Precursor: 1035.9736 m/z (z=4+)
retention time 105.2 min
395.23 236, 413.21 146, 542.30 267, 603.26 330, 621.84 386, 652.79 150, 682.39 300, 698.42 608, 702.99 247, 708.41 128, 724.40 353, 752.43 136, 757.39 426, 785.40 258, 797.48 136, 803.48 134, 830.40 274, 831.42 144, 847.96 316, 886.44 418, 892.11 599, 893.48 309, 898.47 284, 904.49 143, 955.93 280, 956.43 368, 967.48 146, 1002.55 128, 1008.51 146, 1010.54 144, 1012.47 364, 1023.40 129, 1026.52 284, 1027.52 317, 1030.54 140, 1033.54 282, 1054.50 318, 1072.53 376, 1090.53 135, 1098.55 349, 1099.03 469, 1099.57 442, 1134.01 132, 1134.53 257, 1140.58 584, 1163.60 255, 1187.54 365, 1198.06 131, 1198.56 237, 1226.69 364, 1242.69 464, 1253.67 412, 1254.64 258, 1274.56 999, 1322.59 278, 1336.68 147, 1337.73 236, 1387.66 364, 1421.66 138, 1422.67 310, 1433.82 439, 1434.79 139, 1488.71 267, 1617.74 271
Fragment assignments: y3 = 395.23, y4 = 542.30, y6 = 757.39, b7 = 830.40, y7 = 886.44, b16++ = 955.93, b25+++ = 956.43, b17++ = 1012.47, y8-H2O = 1054.50, y8 = 1072.53, b20++ = 1134.01, y9 = 1187.54, b21++ = 1198.06, b21++ isotope = 1198.56, y10 = 1274.56, y23-NH3++ = 1322.59, y11 = 1387.66, y12 = 1488.71, y13 = 1617.74
Hits: {"C(cam)LDKEALKDEYDDLSDLTAAQQ(deam)ETLSDWESQFTFK": "40%", "C(cam)LDKEALKDEYDDLSDLTAAQ(deam)QETLSDWESQFTFK": "30%", "C(cam)LDKEALKDEYDDLSDLTAAQQETLSDWESQFTFK selected as M+1": "20%"}
Protein match: Membrane-associated progesterone receptor component 1 (PGRMC1, O00264)
Protein positions: 129-163
Protein's organism: Homo sapiens

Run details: Taxon: Homo sapiens. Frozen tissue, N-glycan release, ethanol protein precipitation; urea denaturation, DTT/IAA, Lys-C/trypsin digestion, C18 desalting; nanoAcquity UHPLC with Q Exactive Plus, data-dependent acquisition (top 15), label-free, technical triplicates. The sample: material: lung tissue; clinical group: adjacent non-malignant lung tissue; method: nanoLC-MS/MS, Q Exactive Plus, data-dependent, label-free. Fragmentation was carried out by HCD.